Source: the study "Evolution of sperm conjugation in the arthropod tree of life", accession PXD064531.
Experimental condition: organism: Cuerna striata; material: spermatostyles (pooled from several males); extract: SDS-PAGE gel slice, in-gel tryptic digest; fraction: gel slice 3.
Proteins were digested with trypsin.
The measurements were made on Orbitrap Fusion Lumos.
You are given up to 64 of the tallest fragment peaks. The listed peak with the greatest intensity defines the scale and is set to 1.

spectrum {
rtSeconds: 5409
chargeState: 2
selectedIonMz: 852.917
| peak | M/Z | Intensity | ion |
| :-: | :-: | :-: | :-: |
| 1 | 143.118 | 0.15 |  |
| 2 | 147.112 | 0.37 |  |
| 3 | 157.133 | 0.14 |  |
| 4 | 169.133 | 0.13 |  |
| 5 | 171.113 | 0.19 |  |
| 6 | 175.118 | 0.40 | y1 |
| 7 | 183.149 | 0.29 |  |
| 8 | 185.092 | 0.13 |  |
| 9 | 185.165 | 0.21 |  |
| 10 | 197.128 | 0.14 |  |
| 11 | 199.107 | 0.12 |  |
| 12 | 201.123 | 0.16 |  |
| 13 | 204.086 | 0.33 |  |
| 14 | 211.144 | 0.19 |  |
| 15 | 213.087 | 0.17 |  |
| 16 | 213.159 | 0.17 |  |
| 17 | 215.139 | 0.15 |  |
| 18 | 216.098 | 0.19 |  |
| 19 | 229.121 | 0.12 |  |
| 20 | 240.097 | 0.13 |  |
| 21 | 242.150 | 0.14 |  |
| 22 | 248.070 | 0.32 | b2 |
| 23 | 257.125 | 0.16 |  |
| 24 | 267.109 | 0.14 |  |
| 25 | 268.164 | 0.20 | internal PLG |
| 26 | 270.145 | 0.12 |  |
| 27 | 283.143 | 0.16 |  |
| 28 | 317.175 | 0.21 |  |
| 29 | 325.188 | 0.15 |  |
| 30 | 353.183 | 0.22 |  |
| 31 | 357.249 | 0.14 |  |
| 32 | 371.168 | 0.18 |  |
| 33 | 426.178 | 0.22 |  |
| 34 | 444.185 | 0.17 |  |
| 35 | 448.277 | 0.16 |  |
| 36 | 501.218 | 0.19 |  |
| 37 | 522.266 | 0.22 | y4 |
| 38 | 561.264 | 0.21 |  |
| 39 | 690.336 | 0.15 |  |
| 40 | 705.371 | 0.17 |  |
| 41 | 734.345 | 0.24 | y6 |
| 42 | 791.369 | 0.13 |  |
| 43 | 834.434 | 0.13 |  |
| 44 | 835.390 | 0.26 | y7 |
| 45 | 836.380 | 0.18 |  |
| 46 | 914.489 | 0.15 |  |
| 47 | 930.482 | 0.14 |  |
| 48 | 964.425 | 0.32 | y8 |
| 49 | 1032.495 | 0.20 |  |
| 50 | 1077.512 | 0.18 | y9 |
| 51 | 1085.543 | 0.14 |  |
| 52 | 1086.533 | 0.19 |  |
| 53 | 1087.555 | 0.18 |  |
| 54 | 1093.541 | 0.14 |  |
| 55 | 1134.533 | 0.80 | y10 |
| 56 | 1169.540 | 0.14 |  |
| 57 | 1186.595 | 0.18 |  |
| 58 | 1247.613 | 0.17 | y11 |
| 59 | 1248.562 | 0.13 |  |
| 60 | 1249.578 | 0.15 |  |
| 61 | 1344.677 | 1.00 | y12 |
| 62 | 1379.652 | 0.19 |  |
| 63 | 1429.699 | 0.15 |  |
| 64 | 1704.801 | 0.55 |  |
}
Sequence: SC[Carbamidomethyl]IPLGLETPDFEAR [0.99]
Chemical formula: C74H117N19O25S
Calculated mass: 1703.8189 Da
Share of listed intensity explained: 30%
Observed mass: 1703.819 Da